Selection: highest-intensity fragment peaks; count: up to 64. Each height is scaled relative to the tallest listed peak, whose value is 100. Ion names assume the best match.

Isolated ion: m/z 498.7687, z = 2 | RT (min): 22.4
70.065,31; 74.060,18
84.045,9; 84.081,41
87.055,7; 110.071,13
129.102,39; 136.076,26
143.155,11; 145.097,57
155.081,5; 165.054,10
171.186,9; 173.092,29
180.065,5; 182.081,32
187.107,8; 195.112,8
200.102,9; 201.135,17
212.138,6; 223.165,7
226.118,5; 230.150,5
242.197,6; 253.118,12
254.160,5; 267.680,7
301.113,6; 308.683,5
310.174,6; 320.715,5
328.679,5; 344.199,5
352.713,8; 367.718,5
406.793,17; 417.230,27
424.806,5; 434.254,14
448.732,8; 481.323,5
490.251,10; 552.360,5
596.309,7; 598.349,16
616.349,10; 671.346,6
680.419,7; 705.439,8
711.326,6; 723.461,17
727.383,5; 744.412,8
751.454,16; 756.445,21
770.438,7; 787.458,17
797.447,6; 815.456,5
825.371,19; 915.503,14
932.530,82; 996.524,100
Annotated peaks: 182.081 [y(1)+], 253.118 [y(2)+], 417.230 [b(3)+], 308.683 [b(5)++], 744.412 [b(6)+], 815.456 [b(7)+], 481.323 [b(4)-CH4SO+], 552.360 [b(5)-CH4SO+], 598.349 [b(5)-H2O+], 680.419 [b(6)-CH4SO+], 727.383 [b(6)-NH3+], 751.454 [b(7)-CH4SO+], 797.447 [b(7)-H2O+], 242.197 [a(2)+], 787.458 [a(7)+], 490.251 [p-NH3++], 996.524 [p+], 84.045 [immonium Q-NH3], 84.081 [immonium K-NH3], 136.076 [immonium Y]
Ranking:
1) RIM[+15.9949]KAQAY (0.98)
Modified residues: oxidation on M3 | Calculated mass: 995.5222 Da | Mass error: +0.6 ppm | Cleavages seen: 4 of 7 | Measured neutral mass: 995.523 Da | Stretches of unproven order: R1-M3, K4-A5

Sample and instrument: Sampled organism(s): Homo sapiens. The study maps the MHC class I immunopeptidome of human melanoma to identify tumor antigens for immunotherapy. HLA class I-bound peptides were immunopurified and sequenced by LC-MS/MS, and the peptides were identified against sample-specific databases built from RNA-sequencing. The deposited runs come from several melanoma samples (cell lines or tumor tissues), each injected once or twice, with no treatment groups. The sample: extract: MHC class I immunoprecipitated peptides. Digestion: none; peptides measured without protease treatment. Instrument for these spectra: orbitrap.